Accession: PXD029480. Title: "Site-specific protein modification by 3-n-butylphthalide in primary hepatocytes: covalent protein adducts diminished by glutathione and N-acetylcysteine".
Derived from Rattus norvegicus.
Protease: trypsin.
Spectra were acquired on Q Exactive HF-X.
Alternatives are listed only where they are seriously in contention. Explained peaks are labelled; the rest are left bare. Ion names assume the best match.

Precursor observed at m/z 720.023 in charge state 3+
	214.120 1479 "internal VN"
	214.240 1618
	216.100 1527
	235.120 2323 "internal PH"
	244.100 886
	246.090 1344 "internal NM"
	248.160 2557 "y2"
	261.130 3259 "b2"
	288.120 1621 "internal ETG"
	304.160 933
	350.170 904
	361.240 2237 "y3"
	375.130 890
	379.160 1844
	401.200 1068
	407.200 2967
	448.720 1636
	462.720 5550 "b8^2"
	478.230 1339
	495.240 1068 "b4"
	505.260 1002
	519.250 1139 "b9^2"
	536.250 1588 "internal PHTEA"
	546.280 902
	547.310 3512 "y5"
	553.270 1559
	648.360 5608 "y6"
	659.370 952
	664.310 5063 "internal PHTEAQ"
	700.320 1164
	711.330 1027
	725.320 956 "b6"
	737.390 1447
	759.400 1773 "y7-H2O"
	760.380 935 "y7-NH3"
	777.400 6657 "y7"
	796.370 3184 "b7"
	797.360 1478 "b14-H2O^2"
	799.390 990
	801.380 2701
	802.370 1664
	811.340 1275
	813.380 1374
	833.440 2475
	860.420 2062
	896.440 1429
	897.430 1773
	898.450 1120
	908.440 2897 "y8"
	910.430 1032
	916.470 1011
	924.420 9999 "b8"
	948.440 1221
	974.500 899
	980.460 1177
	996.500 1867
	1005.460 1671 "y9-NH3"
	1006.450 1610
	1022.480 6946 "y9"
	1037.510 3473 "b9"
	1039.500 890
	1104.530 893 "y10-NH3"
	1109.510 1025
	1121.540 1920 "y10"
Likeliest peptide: IM(ox)PHTEAQIVNMETGELTK (prob. 0.99)
Formula: C91H152N24O32S2
Calculated mass: 2157.0446 Da
Cleavages seen: 13 of 18
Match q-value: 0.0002
Observed mass: 2157.047 Da